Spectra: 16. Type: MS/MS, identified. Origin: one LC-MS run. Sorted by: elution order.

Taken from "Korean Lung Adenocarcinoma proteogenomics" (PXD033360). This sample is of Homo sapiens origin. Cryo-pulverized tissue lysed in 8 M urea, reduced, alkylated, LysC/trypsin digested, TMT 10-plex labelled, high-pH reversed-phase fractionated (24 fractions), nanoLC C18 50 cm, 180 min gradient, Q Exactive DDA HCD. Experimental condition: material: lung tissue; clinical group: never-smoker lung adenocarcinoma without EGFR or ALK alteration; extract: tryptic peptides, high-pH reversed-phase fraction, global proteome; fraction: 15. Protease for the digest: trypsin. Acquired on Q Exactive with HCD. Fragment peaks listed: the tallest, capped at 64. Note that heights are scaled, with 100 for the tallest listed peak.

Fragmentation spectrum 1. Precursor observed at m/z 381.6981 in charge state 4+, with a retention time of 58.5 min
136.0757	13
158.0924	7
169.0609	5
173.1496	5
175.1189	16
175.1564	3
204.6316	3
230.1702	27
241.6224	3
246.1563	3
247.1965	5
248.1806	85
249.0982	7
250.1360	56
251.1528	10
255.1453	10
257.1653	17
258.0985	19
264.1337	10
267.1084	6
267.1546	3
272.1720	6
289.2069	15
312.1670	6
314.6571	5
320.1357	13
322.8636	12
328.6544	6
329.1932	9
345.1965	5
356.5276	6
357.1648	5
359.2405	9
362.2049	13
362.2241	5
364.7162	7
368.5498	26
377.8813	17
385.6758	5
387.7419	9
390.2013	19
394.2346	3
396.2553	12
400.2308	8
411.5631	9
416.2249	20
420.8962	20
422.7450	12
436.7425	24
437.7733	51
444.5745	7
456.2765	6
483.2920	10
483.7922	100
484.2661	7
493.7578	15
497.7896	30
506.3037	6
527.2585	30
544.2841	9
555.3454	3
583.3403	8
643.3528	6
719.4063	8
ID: [TMT6plex]-C[Carbamidomethyl]HEGGQSYK[TMT6plex] - probable
Peak annotations: 136.0757 [immonium Y], 230.1702 [tag ion], 250.1360 [y7++++], 264.1337 [b2++], 328.6544 [b3++], 357.1648 [b4++], 362.2049 [a1], 385.6758 [b5++], 390.2013 [b1], 527.2585 [b2]

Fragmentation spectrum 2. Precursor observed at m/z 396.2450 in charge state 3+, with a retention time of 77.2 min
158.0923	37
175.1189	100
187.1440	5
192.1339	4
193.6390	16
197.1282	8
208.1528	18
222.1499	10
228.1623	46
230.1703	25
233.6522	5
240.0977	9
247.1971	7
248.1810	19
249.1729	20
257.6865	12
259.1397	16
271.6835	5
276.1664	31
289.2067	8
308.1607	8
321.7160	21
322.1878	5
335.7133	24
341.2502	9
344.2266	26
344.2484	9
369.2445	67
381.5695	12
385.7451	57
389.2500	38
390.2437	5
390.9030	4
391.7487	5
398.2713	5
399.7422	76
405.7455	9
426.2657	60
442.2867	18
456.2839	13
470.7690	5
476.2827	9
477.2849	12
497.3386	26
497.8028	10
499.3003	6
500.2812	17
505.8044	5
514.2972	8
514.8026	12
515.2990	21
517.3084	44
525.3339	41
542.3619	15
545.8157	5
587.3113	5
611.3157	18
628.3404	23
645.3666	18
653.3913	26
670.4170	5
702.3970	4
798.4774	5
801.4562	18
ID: [TMT6plex]-RGVQQLTR - secure
Peak annotations: 158.0923 [y1-NH3], 175.1189 [y1], 193.6390 [b1++], 222.1499 [b2++], 230.1703 [tag ion], 259.1397 [y2-NH3], 271.6835 [b3++], 276.1664 [y2], 335.7133 [b4++], 389.2500 [y3], 390.2437 [parent-H2O+++], 399.7422 [b5++], 426.2657 [b2-NH3], 456.2839 [b6++], 497.8028 [b7-H2O++], 499.3003 [y4-H2O], 500.2812 [y4-NH3], 517.3084 [y4], 525.3339 [b3-NH3], 542.3619 [b3], 628.3404 [y5-NH3], 645.3666 [y5], 653.3913 [b4-NH3], 670.4170 [b4], 798.4774 [b5], 801.4562 [y7]

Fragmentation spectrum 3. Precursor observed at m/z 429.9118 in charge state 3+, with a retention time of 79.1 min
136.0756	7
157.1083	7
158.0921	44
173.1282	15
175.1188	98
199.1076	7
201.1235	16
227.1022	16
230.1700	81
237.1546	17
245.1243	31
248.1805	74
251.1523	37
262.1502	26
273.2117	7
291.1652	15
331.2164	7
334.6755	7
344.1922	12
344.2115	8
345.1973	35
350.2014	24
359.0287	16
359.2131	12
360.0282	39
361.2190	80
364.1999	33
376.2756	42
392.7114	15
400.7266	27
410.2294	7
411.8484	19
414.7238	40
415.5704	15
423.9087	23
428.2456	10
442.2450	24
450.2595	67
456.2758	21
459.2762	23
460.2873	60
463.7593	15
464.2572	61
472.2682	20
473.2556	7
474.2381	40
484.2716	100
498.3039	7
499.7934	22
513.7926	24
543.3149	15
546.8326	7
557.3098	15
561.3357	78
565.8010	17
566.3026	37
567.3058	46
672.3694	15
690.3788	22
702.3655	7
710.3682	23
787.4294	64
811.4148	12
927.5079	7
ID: [TMT6plex]-DRPETVVSR - secure
Peak annotations: 157.1083 [y1-H2O], 158.0921 [y1-NH3], 173.1282 [int(TV-CO)], 175.1188 [y1], 199.1076 [int(PE-CO)], 201.1235 [int(TV)], 227.1022 [int(PE)], 230.1700 [tag ion], 245.1243 [y2-NH3], 251.1523 [b2++], 262.1502 [y2], 291.1652 [b3-NH3++], 344.1922 [y3-NH3], 345.1973 [b1], 361.2190 [y3], 364.1999 [b4++], 414.7238 [b5++], 423.9087 [parent-H2O+++], 460.2873 [y4], 463.7593 [y8-NH3++], 464.2572 [b6++], 472.2682 [y8++], 484.2716 [b2-NH3], 513.7926 [b7++], 557.3098 [b8++], 561.3357 [y5], 672.3694 [y6-H2O], 690.3788 [y6], 710.3682 [b4-NH3], 787.4294 [y7], 811.4148 [b5-NH3], 927.5079 [b6]

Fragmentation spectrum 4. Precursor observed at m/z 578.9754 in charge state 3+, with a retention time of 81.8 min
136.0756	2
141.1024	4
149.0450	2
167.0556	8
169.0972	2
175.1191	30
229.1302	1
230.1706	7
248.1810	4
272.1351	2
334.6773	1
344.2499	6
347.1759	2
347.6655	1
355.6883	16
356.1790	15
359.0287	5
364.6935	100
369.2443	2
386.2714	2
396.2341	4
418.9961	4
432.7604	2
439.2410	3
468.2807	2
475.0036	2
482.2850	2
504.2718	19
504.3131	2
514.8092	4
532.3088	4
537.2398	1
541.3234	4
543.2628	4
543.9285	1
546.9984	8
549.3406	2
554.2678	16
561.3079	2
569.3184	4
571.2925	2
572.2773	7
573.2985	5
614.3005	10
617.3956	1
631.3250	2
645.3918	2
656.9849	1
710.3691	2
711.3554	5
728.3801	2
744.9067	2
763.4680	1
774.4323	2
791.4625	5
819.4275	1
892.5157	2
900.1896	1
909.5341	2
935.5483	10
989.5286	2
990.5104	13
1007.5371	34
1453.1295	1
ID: [TMT6plex]-RYIETDPANRDR - secure
Peak annotations: 136.0756 [immonium Y], 141.1024 [int(PA-CO)], 169.0972 [int(PA)], 175.1191 [y1], 230.1706 [tag ion], 272.1351 [y2-H2O], 355.6883 [y6-H2O++], 356.1790 [y6-NH3++], 364.6935 [y6++], 386.2714 [b1], 396.2341 [b4++], 439.2410 [int(PANR)], 504.2718 [b6++], 532.3088 [b2-NH3], 543.2628 [y4-NH3], 549.3406 [b2], 554.2678 [int(PANRD)], 573.2985 [parent-NH3+++], 614.3005 [y5-NH3], 631.3250 [y5], 645.3918 [b3-NH3], 710.3691 [y6-H2O], 711.3554 [y6-NH3], 728.3801 [y6], 763.4680 [a4], 774.4323 [b4-NH3], 791.4625 [b4], 892.5157 [b5], 989.5286 [b6-H2O], 990.5104 [b6-NH3], 1007.5371 [b6]

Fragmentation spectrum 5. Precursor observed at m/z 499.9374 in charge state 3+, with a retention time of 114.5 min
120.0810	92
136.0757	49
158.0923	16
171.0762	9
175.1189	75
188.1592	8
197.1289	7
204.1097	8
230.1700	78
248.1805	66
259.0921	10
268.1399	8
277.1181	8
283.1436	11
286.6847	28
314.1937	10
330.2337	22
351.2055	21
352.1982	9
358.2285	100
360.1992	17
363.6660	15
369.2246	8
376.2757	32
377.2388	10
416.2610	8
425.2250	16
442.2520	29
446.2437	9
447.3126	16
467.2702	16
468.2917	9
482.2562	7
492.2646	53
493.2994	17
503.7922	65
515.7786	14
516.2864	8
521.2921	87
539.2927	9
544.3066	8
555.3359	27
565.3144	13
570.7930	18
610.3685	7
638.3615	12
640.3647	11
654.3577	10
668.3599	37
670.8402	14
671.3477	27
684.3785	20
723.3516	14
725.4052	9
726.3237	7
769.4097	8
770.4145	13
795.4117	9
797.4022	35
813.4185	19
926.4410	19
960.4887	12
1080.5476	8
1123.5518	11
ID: [TMT6plex]-QYFEEIQRR - secure
Peak annotations: 120.0810 [immonium F], 136.0757 [immonium Y], 158.0923 [y1-NH3], 175.1189 [y1], 230.1700 [tag ion], 259.0921 [int(EE)], 277.1181 [int(FE)], 286.6847 [y4++], 314.1937 [y2-NH3], 330.2337 [a1], 351.2055 [y5++], 358.2285 [b1], 442.2520 [y3-NH3], 493.2994 [a2], 521.2921 [b2], 555.3359 [y4-NH3], 570.7930 [y8++], 640.3647 [a3], 668.3599 [b3], 684.3785 [y5-NH3], 769.4097 [a4], 797.4022 [b4], 813.4185 [y6-NH3], 926.4410 [b5], 960.4887 [y7-NH3], 1123.5518 [y8-NH3]

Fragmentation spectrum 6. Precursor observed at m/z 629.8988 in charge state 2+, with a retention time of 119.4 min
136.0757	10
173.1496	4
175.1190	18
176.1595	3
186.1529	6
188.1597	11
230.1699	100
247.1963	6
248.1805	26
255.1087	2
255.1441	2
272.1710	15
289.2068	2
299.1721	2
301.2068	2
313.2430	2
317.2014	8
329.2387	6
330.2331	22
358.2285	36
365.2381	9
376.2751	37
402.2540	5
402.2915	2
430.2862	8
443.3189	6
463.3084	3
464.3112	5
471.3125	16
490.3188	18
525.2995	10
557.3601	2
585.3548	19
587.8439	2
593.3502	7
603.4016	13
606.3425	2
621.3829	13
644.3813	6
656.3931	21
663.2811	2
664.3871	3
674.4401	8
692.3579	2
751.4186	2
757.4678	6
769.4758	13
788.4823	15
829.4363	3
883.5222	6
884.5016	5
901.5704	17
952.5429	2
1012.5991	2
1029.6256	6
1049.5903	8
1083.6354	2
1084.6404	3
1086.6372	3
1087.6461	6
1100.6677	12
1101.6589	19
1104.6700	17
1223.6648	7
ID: [TMT6plex]-QLNALNK[TMT6plex] - secure
Peak annotations: 230.1699 [tag ion], 299.1721 [int(LNA)], 330.2331 [a1], 358.2285 [b1], 376.2751 [y1], 443.3189 [a2], 471.3125 [b2], 490.3188 [y2], 557.3601 [a3], 585.3548 [b3], 603.4016 [y3], 621.3829 [parent-NH3++], 656.3931 [b4], 674.4401 [y4], 769.4758 [b5], 788.4823 [y5], 883.5222 [b6], 901.5704 [y6]

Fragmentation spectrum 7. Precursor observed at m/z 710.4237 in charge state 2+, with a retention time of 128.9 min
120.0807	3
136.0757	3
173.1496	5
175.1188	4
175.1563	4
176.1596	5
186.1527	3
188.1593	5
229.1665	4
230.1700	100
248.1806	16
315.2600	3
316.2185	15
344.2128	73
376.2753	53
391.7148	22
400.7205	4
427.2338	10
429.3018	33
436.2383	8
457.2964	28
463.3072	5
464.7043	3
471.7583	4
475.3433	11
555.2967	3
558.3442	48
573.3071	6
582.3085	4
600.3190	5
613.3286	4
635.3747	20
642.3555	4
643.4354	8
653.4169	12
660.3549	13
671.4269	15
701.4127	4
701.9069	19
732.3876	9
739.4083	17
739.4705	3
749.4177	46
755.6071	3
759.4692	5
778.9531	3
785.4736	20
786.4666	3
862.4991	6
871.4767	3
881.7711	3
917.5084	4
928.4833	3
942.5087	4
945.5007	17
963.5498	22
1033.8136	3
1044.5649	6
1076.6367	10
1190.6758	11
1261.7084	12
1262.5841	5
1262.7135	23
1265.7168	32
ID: [TMT6plex]-NITINC[Carbamidomethyl]VK[TMT6plex] - secure
Peak annotations: 230.1700 [tag ion], 316.2185 [a1], 344.2128 [b1], 376.2753 [y1], 429.3018 [a2], 457.2964 [b2], 475.3433 [y2], 558.3442 [b3], 635.3747 [y3], 643.4354 [a4], 653.4169 [b4-H2O], 671.4269 [b4], 701.4127 [parent-H2O++], 701.9069 [parent-NH3++], 732.3876 [y4-NH3], 749.4177 [y4], 785.4736 [b5], 862.4991 [y5], 917.5084 [a6], 928.4833 [b6-NH3], 945.5007 [b6], 963.5498 [y6], 1044.5649 [b7], 1076.6367 [y7]

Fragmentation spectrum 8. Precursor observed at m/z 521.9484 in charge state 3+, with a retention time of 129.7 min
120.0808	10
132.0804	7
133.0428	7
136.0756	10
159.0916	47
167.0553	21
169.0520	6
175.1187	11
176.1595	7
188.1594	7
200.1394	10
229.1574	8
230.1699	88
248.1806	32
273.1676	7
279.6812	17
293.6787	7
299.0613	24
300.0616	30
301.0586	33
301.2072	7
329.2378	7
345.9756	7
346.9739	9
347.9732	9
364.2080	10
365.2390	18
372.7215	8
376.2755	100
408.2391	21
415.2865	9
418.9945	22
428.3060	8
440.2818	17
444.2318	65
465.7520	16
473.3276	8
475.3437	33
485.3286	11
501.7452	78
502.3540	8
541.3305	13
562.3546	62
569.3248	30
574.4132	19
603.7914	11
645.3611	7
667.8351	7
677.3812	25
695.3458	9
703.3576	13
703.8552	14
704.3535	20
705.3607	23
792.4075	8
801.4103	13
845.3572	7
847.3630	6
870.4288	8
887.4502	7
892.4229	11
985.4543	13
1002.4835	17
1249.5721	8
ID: [TMT6plex]-AREWDDWK[TMT6plex] - secure
Peak annotations: 159.0916 [immonium W], 229.1574 [b2++], 230.1699 [tag ion], 273.1676 [y2-NH3++], 293.6787 [b3++], 301.2072 [b1], 376.2755 [y1], 440.2818 [b2-NH3], 444.2318 [b5++], 501.7452 [b6++], 562.3546 [y2], 569.3248 [b3-NH3], 677.3812 [y3], 792.4075 [y4], 870.4288 [b5-NH3], 887.4502 [b5], 985.4543 [b6-NH3], 1002.4835 [b6]

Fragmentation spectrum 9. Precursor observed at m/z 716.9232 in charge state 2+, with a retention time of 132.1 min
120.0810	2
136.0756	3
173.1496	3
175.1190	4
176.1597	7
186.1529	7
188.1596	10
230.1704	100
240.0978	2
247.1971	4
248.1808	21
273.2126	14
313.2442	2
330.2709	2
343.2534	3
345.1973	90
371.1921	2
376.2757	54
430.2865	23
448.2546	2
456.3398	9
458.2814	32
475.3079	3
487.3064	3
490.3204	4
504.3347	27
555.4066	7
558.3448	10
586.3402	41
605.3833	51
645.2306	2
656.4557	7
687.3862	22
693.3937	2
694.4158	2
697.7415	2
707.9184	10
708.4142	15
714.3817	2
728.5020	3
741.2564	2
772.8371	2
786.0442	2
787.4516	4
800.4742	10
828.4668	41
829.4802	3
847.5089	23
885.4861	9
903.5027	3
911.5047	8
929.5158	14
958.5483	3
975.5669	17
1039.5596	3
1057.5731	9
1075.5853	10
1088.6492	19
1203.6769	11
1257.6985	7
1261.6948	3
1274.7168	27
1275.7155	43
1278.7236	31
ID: [TMT6plex]-DLQEITQK[TMT6plex] - secure
Peak annotations: 230.1704 [tag ion], 345.1973 [b1], 371.1921 [int(LQE)], 376.2757 [y1], 430.2865 [a2], 458.2814 [b2], 487.3064 [y2-NH3], 504.3347 [y2], 558.3448 [a3], 586.3402 [b3], 605.3833 [y3], 707.9184 [parent-H2O++], 708.4142 [parent-NH3++], 800.4742 [a5], 828.4668 [b5], 847.5089 [y5], 911.5047 [b6-H2O], 929.5158 [b6], 958.5483 [y6-NH3], 975.5669 [y6], 1039.5596 [b7-H2O], 1057.5731 [b7], 1088.6492 [y7]

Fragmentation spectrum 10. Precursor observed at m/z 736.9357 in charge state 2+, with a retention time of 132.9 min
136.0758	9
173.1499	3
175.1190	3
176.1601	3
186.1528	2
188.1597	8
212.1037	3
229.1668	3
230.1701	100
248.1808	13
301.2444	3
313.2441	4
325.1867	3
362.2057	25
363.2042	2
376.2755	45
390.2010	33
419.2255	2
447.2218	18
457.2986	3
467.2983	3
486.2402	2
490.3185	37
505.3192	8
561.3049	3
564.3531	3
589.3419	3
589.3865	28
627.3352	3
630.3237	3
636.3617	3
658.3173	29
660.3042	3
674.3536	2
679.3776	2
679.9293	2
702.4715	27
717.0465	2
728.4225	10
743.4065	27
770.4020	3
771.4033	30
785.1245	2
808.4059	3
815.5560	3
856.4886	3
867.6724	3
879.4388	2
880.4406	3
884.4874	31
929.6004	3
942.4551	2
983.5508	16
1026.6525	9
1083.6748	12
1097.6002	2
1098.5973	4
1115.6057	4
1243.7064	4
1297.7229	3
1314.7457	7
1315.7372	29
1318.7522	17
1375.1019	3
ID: [TMT6plex]-C[Carbamidomethyl]GPNILVNK[TMT6plex] - secure
Peak annotations: 212.1037 [int(PN)], 230.1701 [tag ion], 325.1867 [int(PNI)], 362.2057 [a1], 376.2755 [y1], 390.2010 [b1], 419.2255 [a2], 447.2218 [b2], 490.3185 [y2], 505.3192 [y7-NH3++], 589.3865 [y3], 630.3237 [a4], 658.3173 [b4], 702.4715 [y4], 728.4225 [parent-NH3++], 743.4065 [a5], 771.4033 [b5], 815.5560 [y5], 856.4886 [a6], 884.4874 [b6], 929.6004 [y6], 983.5508 [b7], 1026.6525 [y7], 1083.6748 [y8], 1097.6002 [b8]

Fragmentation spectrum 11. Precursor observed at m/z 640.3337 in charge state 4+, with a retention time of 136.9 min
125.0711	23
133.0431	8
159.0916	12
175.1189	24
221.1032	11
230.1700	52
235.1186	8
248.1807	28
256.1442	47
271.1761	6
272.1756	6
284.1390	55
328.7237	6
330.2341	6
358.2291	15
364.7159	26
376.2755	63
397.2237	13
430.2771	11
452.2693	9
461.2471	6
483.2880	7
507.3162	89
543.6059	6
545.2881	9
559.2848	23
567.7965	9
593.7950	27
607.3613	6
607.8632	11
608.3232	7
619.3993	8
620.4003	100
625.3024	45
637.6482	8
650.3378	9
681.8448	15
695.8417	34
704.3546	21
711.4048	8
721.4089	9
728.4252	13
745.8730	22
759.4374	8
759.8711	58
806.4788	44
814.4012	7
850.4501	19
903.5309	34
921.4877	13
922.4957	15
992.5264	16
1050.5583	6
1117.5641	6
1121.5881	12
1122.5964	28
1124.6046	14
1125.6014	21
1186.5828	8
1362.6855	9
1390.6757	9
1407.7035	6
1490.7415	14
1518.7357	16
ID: [TMT6plex]-NRLDC[Carbamidomethyl]TQC[Carbamidomethyl]LQHPWLMK[TMT6plex] - secure
Peak annotations: 133.0431 [immonium C(cam)], 159.0916 [immonium W], 230.1700 [tag ion], 235.1186 [int(HP)], 256.1442 [int(PW-CO)], 284.1390 [int(PW)], 364.7159 [b4++], 376.2755 [y1], 397.2237 [int(PWL)], 452.2693 [y5++], 483.2880 [b2-NH3], 507.3162 [y2], 559.2848 [b7++], 620.4003 [y3], 695.8417 [b9++], 711.4048 [b4-NH3], 728.4252 [b4], 759.8711 [b10++], 806.4788 [y4], 903.5309 [y5], 1117.5641 [b7], 1362.6855 [a9], 1390.6757 [b9], 1490.7415 [a10], 1518.7357 [b10]

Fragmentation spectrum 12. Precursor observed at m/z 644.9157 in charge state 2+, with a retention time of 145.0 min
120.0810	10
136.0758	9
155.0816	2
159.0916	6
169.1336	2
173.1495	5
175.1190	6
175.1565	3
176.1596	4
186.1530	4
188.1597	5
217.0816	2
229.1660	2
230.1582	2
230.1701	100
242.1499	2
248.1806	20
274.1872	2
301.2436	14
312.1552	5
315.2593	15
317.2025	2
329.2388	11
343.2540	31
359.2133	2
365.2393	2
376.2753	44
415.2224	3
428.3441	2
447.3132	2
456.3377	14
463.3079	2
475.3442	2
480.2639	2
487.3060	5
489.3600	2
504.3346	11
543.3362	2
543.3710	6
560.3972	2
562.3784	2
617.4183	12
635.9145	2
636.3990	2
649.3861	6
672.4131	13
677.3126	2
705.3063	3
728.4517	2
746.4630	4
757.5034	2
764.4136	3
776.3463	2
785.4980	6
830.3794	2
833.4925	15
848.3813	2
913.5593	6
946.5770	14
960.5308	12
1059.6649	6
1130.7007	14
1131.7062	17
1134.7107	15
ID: [TMT6plex]-LISELQK[TMT6plex] - secure
Peak annotations: 230.1701 [tag ion], 315.2593 [a1], 343.2540 [b1], 376.2753 [y1], 428.3441 [a2], 456.3377 [b2], 487.3060 [y2-NH3], 504.3346 [y2], 543.3710 [b3], 617.4183 [y3], 635.9145 [parent-H2O++], 636.3990 [parent-NH3++], 672.4131 [b4], 728.4517 [y4-H2O], 746.4630 [y4], 757.5034 [a5], 785.4980 [b5], 833.4925 [y5], 913.5593 [b6], 946.5770 [y6]

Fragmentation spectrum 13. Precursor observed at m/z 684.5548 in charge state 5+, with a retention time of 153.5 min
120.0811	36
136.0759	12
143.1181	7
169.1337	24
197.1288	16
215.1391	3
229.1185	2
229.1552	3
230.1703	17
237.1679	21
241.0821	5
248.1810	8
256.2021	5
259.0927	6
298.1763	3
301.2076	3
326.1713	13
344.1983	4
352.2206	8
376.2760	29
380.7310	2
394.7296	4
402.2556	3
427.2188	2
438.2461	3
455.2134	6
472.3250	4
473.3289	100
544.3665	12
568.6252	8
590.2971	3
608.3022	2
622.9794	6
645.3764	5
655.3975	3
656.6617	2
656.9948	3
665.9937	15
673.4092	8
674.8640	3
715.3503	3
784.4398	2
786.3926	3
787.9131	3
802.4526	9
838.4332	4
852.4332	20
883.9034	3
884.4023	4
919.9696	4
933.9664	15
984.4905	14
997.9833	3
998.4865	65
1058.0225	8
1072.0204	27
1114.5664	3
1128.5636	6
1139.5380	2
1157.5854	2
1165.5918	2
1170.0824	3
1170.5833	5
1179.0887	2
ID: [TMT6plex]-ATFM[Oxidation]VGSYGPRPEEYEFLTPVEEAPK[TMT6plex] - probable
Peak annotations: 120.0811 [immonium F], 136.0759 [immonium Y], 169.1337 [int(PV-CO)], 197.1288 [int(PV)], 215.1391 [int(LT)], 229.1185 [int(VE)], 230.1703 [tag ion], 237.1679 [y2++], 241.0821 [int(EE-H2O)], 259.0927 [int(EE)], 298.1763 [int(TPV)], 301.2076 [b1], 326.1713 [int(PVE)], 376.2760 [y1], 402.2556 [b2], 427.2188 [int(TPVE)], 455.2134 [int(PVEE)], 473.3289 [y2], 544.3665 [y3], 655.3975 [y4-H2O], 673.4092 [y4], 784.4398 [y5-H2O], 802.4526 [y5]

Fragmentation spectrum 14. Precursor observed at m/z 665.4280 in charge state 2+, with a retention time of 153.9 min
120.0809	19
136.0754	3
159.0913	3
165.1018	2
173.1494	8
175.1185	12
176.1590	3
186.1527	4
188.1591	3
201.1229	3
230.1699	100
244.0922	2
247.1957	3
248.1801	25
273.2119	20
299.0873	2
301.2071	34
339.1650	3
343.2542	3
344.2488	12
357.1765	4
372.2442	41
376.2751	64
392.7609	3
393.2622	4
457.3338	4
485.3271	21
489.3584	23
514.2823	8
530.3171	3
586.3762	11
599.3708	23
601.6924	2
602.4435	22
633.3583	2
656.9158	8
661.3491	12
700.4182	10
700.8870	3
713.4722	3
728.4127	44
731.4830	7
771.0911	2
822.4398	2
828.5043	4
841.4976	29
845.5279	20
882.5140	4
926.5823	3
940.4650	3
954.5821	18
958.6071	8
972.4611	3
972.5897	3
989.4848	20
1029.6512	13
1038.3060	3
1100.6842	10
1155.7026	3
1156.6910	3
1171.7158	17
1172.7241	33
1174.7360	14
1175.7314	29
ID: [TMT6plex]-AALNELLK[TMT6plex] - secure
Peak annotations: 230.1699 [tag ion], 244.0922 [int(NE)], 273.2119 [a1], 301.2071 [b1], 339.1650 [int(LNE-H2O)], 344.2488 [a2], 357.1765 [int(LNE)], 372.2442 [b2], 376.2751 [y1], 457.3338 [a3], 485.3271 [b3], 489.3584 [y2], 599.3708 [b4], 602.4435 [y3], 656.9158 [parent-NH3++], 700.4182 [a5], 713.4722 [y4-H2O], 728.4127 [b5], 731.4830 [y4], 828.5043 [y5-NH3], 841.4976 [b6], 845.5279 [y5], 926.5823 [a7], 954.5821 [b7], 958.6071 [y6], 1029.6512 [y7]

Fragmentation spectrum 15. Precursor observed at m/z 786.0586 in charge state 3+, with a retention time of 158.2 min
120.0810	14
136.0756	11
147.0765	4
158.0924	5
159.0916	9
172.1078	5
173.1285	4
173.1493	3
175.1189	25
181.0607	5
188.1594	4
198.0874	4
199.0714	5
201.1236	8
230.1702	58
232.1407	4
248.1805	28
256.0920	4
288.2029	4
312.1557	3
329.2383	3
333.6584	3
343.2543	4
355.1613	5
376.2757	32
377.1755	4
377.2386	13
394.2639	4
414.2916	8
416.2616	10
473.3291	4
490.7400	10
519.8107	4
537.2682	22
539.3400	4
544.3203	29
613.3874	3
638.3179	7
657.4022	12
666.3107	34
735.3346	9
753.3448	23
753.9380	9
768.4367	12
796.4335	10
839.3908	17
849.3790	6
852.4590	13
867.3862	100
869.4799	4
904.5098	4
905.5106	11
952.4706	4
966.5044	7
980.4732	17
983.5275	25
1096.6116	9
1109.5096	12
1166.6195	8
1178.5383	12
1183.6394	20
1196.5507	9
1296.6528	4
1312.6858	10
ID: [TMT6plex]-FC[Carbamidomethyl]ESNIESLNM[Oxidation]ELQQLR - probable
Peak annotations: 120.0810 [immonium F], 158.0924 [y1-NH3], 173.1285 [int(SL-CO)], 175.1189 [y1], 201.1236 [int(SL)], 230.1702 [tag ion], 288.2029 [y2], 377.2386 [b1], 416.2616 [y3], 537.2682 [b2], 544.3203 [y4], 638.3179 [a3], 657.4022 [y5], 666.3107 [b3], 735.3346 [b4-H2O], 753.3448 [b4], 768.4367 [y6-H2O], 839.3908 [a5], 849.3790 [b5-H2O], 867.3862 [b5], 869.4799 [y7-CH4SO], 952.4706 [a6], 980.4732 [b6], 983.5275 [y8-CH4SO], 1096.6116 [y9-CH4SO], 1109.5096 [b7], 1178.5383 [b8-H2O], 1183.6394 [y10-CH4SO], 1196.5507 [b8], 1312.6858 [y11-CH4SO]

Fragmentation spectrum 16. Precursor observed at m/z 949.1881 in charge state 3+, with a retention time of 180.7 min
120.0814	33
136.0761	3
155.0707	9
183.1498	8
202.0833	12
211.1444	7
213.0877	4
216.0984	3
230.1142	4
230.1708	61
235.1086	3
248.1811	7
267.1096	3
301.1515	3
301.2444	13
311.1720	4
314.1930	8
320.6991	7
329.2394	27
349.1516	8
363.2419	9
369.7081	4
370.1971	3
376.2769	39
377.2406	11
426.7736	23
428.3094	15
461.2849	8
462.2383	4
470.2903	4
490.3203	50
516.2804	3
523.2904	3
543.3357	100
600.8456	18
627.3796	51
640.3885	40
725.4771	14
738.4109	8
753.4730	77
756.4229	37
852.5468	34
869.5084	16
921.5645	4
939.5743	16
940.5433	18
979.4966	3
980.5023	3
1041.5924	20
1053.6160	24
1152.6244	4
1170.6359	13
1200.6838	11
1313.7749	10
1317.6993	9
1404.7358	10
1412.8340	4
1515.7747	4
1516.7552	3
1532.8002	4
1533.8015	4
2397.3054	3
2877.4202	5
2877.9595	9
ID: [TMT6plex]-VVDPIVSNFLQSFETAIEHNK[TMT6plex] - secure
Peak annotations: 120.0814 [immonium F], 183.1498 [int(PI-CO)], 202.0833 [int(SN)], 211.1444 [int(PI)], 213.0877 [int(DP)], 216.0984 [int(QS)], 230.1708 [tag ion], 235.1086 [int(SF)], 267.1096 [int(EH)], 301.1515 [int(VSN)], 301.2444 [a1], 314.1930 [y3++], 329.2394 [b1], 349.1516 [int(SNF)], 369.7081 [y4-H2O++], 376.2769 [y1], 428.3094 [b2], 462.2383 [int(SNFL)], 490.3203 [y2], 543.3357 [b3], 627.3796 [y3], 640.3885 [b4], 725.4771 [a5], 738.4109 [y4-H2O], 753.4730 [b5], 756.4229 [y4], 852.5468 [b6], 869.5084 [y5], 921.5645 [b7-H2O], 939.5743 [b7], 940.5433 [y6], 1041.5924 [y7], 1053.6160 [b8], 1152.6244 [y8-H2O], 1170.6359 [y8], 1200.6838 [b9], 1313.7749 [b10], 1317.6993 [y9], 1404.7358 [y10], 1515.7747 [y11-NH3], 1532.8002 [y11], 1533.8015 [y11 isotope]